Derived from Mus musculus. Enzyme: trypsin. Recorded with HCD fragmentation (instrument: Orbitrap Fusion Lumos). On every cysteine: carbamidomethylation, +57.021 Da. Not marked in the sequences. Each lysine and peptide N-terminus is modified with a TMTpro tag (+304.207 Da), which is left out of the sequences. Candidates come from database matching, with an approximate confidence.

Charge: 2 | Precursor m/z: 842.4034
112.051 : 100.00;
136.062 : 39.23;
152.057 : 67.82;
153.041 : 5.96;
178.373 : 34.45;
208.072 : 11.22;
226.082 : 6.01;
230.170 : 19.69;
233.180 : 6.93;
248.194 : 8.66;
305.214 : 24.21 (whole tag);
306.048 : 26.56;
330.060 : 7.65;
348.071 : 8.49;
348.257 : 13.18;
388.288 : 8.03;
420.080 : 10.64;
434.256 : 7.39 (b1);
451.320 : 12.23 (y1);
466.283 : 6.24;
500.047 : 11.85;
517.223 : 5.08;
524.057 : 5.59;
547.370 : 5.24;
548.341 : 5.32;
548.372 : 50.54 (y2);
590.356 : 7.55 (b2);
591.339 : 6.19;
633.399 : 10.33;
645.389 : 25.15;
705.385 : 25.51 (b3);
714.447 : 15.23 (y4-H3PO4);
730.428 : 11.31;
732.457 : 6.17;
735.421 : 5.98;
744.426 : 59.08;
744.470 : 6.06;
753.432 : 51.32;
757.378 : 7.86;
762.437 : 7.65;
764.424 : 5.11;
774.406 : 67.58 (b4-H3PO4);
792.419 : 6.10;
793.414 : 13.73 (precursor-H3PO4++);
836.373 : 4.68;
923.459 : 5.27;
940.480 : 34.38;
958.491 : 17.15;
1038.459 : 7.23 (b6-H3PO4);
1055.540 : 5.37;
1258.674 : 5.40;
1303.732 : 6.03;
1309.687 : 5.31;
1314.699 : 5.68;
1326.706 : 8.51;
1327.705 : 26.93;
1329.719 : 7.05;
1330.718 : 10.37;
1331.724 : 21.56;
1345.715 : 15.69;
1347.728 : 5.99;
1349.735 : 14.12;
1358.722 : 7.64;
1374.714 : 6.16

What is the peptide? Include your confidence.
ERDS(ph)PS(ph)PK [very strong, 99%]